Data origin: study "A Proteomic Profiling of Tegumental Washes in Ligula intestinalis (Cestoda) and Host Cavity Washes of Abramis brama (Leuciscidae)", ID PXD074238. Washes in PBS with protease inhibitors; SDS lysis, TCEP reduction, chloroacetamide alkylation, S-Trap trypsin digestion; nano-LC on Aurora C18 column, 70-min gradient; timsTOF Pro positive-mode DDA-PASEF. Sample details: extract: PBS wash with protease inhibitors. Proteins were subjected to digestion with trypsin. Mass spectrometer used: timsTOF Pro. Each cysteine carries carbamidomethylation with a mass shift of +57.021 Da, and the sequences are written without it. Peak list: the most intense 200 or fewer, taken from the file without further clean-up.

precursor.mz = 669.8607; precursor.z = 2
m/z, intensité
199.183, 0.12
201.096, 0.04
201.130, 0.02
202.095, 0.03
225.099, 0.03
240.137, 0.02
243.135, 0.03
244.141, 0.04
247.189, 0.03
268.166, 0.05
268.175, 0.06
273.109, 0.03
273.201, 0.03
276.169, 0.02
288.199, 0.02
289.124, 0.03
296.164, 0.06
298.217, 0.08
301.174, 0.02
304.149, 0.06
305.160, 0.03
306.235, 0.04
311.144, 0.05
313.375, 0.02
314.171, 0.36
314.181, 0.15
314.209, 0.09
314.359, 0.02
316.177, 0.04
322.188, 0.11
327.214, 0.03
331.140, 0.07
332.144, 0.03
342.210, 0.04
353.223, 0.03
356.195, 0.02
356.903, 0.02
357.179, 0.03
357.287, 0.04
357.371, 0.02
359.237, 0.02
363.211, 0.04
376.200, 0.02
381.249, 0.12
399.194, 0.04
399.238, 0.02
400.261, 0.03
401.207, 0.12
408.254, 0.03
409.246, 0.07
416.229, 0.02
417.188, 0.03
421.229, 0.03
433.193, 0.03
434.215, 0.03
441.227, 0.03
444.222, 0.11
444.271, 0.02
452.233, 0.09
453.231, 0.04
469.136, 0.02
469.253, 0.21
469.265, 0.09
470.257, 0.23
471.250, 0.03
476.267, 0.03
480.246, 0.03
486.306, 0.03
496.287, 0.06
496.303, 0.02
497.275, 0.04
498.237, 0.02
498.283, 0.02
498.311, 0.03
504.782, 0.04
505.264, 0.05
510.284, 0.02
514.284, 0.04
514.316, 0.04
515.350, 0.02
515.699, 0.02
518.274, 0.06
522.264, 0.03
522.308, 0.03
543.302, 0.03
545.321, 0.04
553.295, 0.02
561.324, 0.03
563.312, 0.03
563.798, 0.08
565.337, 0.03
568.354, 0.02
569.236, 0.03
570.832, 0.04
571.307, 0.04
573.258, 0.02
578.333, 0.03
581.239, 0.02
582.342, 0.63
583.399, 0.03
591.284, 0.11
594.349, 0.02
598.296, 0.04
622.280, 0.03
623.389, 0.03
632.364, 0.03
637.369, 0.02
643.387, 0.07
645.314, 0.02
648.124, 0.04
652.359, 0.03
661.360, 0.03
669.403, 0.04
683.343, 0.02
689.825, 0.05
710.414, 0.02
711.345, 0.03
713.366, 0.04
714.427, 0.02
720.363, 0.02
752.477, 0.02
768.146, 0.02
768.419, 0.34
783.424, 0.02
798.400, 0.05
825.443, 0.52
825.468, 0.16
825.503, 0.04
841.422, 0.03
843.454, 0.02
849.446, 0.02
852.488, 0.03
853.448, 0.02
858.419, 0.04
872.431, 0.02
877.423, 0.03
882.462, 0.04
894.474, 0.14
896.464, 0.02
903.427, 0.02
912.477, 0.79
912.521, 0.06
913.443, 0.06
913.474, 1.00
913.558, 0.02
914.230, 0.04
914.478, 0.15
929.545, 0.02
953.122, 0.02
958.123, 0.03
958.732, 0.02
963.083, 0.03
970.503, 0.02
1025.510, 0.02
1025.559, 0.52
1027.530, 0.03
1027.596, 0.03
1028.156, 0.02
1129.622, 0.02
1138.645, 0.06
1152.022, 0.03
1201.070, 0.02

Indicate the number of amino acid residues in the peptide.
Residues: 11.

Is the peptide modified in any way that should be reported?
The answer is no.

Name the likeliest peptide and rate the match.
EALISGWLFFR
Reliability: 99%

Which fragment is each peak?
322.188 [y(2)] | 469.253 [y(3)] | 582.342 [y(4)] | 768.419 [y(5)] | 825.443 [y(6)] | 912.477 [y(7)] | 1025.559 [y(8)] | 1138.645 [y(9)] | 314.171 [b(3)] | 514.284 [b(5)] | 571.307 [b(6)] | 305.160 [y(2)-NH3] | 452.233 [y(3)-NH3] | 376.200 [y(5)-NH3++] | 894.474 [y(7)-H2O] | 296.164 [b(3)-H2O] | 409.246 [b(4)-H2O] | 553.295 [b(6)-H2O] | 661.360 [parent-NH3++] | 314.209 [internal LIS] | 331.140 [internal SGW] | 444.222 [internal ISGW] | 332.144 [internal SGW isotope]

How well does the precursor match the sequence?
Error in ppm: -4.7 (calculated m/z 669.8639).

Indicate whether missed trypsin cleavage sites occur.
None.

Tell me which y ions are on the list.
y2, y3, y4, y5, y6, y7, y8 and y9.

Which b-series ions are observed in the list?
b3, b5 and b6.